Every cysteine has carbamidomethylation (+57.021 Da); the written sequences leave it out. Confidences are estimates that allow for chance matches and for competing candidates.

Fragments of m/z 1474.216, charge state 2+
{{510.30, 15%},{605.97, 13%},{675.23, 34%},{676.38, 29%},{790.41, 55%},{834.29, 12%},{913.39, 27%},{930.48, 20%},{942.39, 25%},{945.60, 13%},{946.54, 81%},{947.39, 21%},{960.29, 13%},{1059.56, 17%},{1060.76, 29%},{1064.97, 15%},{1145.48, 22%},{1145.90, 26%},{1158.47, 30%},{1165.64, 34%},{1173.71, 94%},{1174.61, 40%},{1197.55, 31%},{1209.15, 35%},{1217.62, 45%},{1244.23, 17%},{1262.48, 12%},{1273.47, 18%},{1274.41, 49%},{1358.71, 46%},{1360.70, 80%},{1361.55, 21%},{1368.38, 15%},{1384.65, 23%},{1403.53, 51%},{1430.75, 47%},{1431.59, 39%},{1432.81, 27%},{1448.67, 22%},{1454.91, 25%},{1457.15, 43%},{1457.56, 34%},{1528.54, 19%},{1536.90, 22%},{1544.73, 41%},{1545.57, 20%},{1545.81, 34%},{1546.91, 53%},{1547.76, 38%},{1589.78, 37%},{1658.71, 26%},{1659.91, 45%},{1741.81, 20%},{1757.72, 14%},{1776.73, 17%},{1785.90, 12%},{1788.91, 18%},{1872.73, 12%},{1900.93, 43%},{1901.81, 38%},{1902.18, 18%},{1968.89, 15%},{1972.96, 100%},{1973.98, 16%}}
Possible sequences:
1) ADTNLSGPGYANQIDAWNLGVN[Deamidated]GGLMGIK (moderate)
Observed mass: 2946.417 Da
Peak identities: 675.23 y7; 790.41 y8; 946.54 y10; 1059.56 y11; 1430.75 y14; 1545.81 y15; 1900.93 y18; 1384.65 b14-H2O; 1757.72 b17-NH3; 1173.71 y12 or y23++; 947.39 y10 M+1; 1431.59 y14 M+1; 1901.81 y18 M+1

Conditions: This one is from Acidithiobacillus caldus. The sample: material: planktonic cells. Proteins were cut into peptides with trypsin. The mass spectrometer was LTQ Orbitrap Elite. Fragment m/z values are accurate only to about 0.5.